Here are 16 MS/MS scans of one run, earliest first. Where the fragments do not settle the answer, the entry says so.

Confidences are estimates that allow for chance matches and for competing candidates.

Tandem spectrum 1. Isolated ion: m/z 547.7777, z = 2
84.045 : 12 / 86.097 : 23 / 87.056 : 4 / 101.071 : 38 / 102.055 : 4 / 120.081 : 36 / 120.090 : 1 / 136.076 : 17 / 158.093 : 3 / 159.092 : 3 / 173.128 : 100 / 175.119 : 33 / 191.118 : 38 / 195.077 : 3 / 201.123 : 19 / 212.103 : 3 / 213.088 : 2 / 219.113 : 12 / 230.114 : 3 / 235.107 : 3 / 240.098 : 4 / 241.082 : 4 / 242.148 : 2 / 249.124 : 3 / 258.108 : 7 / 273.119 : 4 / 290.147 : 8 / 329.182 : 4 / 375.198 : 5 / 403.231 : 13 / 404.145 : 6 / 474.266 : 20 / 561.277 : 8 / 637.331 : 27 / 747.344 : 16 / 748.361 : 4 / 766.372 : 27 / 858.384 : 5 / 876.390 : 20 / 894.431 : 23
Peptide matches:
#1 SLQEYALDR - 99%
Ions assigned: 84.045: immonium E-H2O, 86.097: immonium L/I, 101.071: immonium Q, 102.055: immonium E, 136.076: immonium Y, 158.093: y1-NH3, 173.128: a2, 175.119: y1, 201.123: b2, 230.114: internal QE-CO, 235.107: internal YA, 240.098: internal QE-H2O, 242.148: internal LQ, 258.108: internal QE, 273.119: y2-NH3, 290.147: y2, 329.182: b3, 403.231: y3, 474.266: y4, 637.331: y5, 748.361: y6-H2O, 766.372: y6, 894.431: y7

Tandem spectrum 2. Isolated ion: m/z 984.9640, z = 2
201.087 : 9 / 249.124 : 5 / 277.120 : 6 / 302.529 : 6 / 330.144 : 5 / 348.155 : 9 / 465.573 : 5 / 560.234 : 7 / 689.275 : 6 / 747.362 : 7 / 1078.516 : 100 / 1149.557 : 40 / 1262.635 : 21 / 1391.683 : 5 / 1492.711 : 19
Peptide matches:
#1 EFAETELAPYAAERDEK - 99%
Ions assigned: 201.087: internal AE, 249.124: a2, 277.120: b2, 330.144: b3-H2O, 348.155: b3, 560.234: b5-H2O, 689.275: b6-H2O, 747.362: y6, 1078.516: y9, 1149.557: y10, 1262.635: y11, 1391.683: y12, 1492.711: y13

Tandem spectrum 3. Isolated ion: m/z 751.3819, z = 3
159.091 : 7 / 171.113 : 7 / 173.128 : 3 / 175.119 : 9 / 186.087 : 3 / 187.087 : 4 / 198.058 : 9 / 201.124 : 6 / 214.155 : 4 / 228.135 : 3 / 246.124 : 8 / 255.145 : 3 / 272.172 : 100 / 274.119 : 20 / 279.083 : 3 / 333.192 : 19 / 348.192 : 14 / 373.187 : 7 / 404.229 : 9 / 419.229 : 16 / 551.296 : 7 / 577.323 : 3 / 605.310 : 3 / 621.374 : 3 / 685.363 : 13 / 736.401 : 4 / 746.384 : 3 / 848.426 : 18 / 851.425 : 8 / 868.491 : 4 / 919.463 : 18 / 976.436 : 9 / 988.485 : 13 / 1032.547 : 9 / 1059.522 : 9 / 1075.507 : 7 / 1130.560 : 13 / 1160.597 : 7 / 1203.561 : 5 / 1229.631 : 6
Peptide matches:
#1 M[Oxidation]MTAVGRPQFSAVLETAQAAR picked at isotope +1 - 50%
#2 ALRRDGLGMFTWSESADALR - 10%
Different peptides fit this precursor.
Ions assigned for the first candidate: 175.119: y1, 279.083: b2, 746.384: y7, 988.485: b9
Apparently also in the isolation window: SWVAAHDDVLSFR (2+), giving 274.119: b2, 373.187: b3, 621.374: y5, 736.401: y6, 851.425: y7, 1059.522: y9, 1130.560: y10, 1229.631: y11

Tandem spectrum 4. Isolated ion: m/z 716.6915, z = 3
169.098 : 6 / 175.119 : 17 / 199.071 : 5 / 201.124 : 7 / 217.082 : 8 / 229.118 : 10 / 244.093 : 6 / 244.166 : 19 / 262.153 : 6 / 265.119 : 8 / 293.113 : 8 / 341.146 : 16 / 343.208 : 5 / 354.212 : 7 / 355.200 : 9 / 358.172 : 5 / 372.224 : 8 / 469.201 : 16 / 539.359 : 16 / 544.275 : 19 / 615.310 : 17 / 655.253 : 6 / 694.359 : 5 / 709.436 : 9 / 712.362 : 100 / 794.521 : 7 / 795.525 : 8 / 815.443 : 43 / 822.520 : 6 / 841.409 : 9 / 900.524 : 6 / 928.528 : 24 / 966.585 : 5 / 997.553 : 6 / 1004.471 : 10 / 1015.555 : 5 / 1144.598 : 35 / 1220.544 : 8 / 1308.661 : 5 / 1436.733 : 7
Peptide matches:
#1 SVRPFEVISEYEPAGDQPK - 99%
Ions assigned: 169.098: b2-H2O, 199.071: internal SE-H2O, 201.124: internal IS, 217.082: internal SE, 229.118: internal EV, 244.093: internal DQ, 244.166: y2, 265.119: internal EY-CO, 293.113: internal EY, 341.146: internal DQP, 343.208: b3, 354.212: y3-H2O, 355.200: y3-NH3, 372.224: y3, 544.275: y5, 615.310: y6, 694.359: y7-H2O, 712.362: y7, 815.443: b7, 841.409: y8, 928.528: b8, 997.553: b9-H2O, 1004.471: y9, 1015.555: b9, 1144.598: b10, 1220.544: y11

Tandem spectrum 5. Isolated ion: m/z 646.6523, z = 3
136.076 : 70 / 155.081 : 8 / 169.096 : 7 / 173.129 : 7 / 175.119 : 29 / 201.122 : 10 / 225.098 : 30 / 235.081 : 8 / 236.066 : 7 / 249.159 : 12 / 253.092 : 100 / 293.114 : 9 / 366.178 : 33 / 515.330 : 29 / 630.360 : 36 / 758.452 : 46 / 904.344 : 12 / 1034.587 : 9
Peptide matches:
#1 DHLYEMDYLKDGIGLR - 90%
Ions assigned: 136.076: immonium Y, 175.119: y1, 225.098: a2, 235.081: b2-H2O, 253.092: b2, 293.114: internal YE, 366.178: b3, 515.330: y5, 630.360: y6, 758.452: y7, 904.344: b7, 1034.587: y9

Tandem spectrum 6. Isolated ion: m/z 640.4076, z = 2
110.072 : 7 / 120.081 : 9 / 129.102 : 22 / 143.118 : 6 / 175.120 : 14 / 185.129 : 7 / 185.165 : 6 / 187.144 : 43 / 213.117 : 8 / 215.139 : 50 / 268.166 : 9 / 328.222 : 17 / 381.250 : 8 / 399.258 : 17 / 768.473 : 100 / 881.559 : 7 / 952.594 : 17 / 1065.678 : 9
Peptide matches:
#1 TLLALPIVVQGR - 90%
Ions assigned: 175.120: y1, 185.129: internal LA, 187.144: a2, 215.139: b2, 328.222: b3, 381.250: b4-H2O, 399.258: b4, 768.473: y7, 881.559: y8, 952.594: y9, 1065.678: y10

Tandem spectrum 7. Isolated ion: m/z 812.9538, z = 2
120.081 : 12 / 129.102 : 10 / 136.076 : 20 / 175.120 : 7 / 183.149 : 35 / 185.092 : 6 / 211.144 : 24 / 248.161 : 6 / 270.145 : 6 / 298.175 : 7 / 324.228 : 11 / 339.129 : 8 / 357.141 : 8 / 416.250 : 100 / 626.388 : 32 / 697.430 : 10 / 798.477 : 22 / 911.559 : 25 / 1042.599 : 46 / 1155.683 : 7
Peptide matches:
#1 GDSPILMLTAPIPATK - 99%
Ions assigned: 129.102: y1-H2O, 183.149: internal PI-CO, 185.092: internal SP, 211.144: internal PI, 248.161: y2, 270.145: internal TAP, 298.175: internal SPI, 324.228: internal PIL, 339.129: b4-H2O, 357.141: b4, 416.250: y4, 626.388: y6, 697.430: y7, 798.477: y8, 911.559: y9, 1042.599: y10, 1155.683: y11

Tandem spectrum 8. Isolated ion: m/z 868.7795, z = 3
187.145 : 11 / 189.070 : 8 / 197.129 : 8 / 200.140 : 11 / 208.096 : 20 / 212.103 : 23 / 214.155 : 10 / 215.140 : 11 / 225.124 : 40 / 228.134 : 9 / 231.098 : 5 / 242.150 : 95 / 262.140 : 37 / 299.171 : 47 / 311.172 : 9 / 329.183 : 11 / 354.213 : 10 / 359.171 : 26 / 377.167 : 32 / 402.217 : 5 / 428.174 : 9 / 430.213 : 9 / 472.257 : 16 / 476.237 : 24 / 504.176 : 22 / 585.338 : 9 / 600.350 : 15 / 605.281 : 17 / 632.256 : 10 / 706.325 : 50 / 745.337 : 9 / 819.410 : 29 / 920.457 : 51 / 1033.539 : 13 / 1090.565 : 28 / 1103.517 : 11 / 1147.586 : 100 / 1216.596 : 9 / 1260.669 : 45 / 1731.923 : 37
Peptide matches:
#1 IQGMEDAKPNFLLGGLTITEVDDK - 99%
Ions assigned: 187.145: internal LT-CO, 189.070: internal GM, 197.129: internal LT-H2O, 200.140: internal AK, 212.103: internal PN, 214.155: a2, 215.140: internal LT, 225.124: b2-NH3, 228.134: internal LGG, 231.098: internal TE, 242.150: b2, 262.140: y2, 299.171: b3, 329.183: internal GGLT, 359.171: internal PNF, 377.167: y3, 402.217: a4, 430.213: b4, 472.257: internal PNFL, 476.237: y4, 585.338: internal PNFLL, 605.281: y5, 706.325: y6, 819.410: y7, 920.457: y8, 1033.539: y9, 1090.565: y10, 1147.586: y11, 1260.669: y12, 1731.923: y16

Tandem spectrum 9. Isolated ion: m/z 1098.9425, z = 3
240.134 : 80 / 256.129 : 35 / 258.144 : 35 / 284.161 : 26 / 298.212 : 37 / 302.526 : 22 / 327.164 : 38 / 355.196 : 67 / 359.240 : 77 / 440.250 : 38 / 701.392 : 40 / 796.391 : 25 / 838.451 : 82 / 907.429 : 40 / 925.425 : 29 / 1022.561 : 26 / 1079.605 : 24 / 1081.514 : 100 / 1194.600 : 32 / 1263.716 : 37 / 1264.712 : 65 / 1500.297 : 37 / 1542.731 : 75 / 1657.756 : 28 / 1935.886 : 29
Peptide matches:
#1 ALLPASAIDIAALRPSEGGLDLQAIHGIGDIAR - 60%
Ions assigned: 256.129: internal PAS, 298.212: b3, 327.164: internal PASA, 359.240: y3, 440.250: internal PASAI, 701.392: y7, 838.451: y8, 1263.716: y12
Apparently also in the isolation window: VGTFGGM[Oxidation]QIPSVAVFMDGYQLGVEKYNEDK (3+), giving 258.144: b3, 907.429: b9, 925.425: y7, 1081.514: y9, 1194.600: y10, 1542.731: y13, 1935.886: y16

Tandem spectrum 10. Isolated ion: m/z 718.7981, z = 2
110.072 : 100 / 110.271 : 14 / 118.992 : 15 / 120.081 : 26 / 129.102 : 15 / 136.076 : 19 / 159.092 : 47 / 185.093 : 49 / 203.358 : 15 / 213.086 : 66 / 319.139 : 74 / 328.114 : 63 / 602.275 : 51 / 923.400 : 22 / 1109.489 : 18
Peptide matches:
#1 DPDWSSFPWHY - 99%
Ions assigned: 110.072: immonium H, 120.081: immonium F, 136.076: immonium Y, 159.092: immonium W, 185.093: a2, 213.086: b2, 319.139: y2, 328.114: b3, 602.275: y4, 923.400: y7, 1109.489: y8

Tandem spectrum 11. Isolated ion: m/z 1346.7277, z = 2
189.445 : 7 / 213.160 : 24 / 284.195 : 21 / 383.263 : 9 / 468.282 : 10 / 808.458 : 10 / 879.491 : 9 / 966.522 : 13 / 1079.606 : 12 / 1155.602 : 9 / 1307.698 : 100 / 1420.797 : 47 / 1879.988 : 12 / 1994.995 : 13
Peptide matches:
#1 VLAVTTLDGSDTVLPMLSAGASGYLLK - 90%
Ions assigned: 213.160: b2, 284.195: b3, 383.263: b4, 808.458: y8, 879.491: y9, 966.522: y10, 1079.606: y11, 1155.602: y23++, 1307.698: y13, 1420.797: y14, 1879.988: y19, 1994.995: y20

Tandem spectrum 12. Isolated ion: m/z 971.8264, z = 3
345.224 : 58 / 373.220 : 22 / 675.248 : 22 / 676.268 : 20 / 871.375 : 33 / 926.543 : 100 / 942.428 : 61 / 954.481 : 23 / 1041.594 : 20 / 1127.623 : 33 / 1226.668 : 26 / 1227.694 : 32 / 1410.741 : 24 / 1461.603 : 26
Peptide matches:
#1 HGSMFDPVAGEAFDLIVSNPPFVITPR - 90%
Ions assigned: 373.220: y3, 675.248: b6, 871.375: b8, 926.543: y8, 942.428: b9, 1127.623: y10, 1226.668: y11, 1461.603: b14

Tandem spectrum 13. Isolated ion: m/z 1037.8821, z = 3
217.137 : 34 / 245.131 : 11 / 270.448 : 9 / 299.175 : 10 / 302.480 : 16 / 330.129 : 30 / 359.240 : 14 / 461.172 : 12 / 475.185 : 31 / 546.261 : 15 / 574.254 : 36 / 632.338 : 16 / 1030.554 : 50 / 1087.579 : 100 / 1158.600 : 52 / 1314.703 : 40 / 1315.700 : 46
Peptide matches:
#1 MIDDVPILESLQSVGSIGVAGPTSLASDALR - 90%
Ions assigned: 217.137: a2, 245.131: b2, 330.129: internal DDV, 359.240: y3, 475.185: b4, 546.261: a5, 574.254: b5, 632.338: y6, 1030.554: y10, 1087.579: y11, 1314.703: y14, 1315.700: y14 M+1

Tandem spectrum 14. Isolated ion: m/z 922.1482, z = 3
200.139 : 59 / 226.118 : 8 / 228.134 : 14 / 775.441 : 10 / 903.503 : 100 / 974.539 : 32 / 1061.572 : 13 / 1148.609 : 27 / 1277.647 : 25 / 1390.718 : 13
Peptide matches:
#1 QVPTLEELYTSILESSAPQFATIAR - 90%
Ions assigned: 200.139: a2, 226.118: internal PQ, 228.134: b2, 903.503: y8, 974.539: y9, 1061.572: y10, 1148.609: y11, 1277.647: y12, 1390.718: y13

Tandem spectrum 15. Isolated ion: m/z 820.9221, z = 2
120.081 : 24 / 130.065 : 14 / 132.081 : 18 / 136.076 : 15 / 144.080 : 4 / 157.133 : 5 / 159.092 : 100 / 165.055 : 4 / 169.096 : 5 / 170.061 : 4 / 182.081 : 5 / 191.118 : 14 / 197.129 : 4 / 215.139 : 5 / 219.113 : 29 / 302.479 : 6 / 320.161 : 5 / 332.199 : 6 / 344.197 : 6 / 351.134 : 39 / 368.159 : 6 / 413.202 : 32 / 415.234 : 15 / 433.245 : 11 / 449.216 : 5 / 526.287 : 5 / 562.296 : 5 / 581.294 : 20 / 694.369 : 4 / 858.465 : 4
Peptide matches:
#1 AFITFPAPSLDIWY - 90%
Ions assigned: 120.081: immonium F, 136.076: immonium Y, 159.092: immonium W, 169.096: internal PA, 182.081: y1, 191.118: a2, 197.129: internal IT-H2O, 215.139: internal IT, 219.113: b2, 332.199: b3, 368.159: y2, 413.202: internal PSLD, 415.234: b4-H2O, 433.245: b4, 526.287: internal PSLDI, 562.296: b5-H2O, 581.294: internal PAPSLD

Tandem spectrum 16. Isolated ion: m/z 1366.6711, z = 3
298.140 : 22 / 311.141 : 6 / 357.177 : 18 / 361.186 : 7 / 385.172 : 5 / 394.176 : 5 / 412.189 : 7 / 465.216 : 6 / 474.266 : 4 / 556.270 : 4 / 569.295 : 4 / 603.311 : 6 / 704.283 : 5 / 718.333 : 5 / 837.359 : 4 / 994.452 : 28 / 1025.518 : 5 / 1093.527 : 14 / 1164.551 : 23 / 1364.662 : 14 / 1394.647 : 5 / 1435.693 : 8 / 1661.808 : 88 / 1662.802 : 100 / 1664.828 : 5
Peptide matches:
#1 FYTAPEGAYADLLGGNIDVIDQIPEASLAVFEDELGER - 90%
Ions assigned: 298.140: internal APE, 311.141: b2, 357.177: internal IDQ, 361.186: y3, 385.172: internal PEAS, 394.176: b3-H2O, 412.189: b3, 465.216: b4-H2O, 474.266: y4, 569.295: internal PEASLA, 603.311: y5, 718.333: y6, 994.452: y8, 1093.527: y9, 1164.551: y10, 1364.662: y12, 1394.647: b13-H2O, 1435.693: y13, 1661.808: y15, 1662.802: y15 M+1

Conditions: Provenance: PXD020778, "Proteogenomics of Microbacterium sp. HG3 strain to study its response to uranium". Sample organism: Microbacterium sp. Proteins were digested with trypsin. The data come from Q Exactive HF.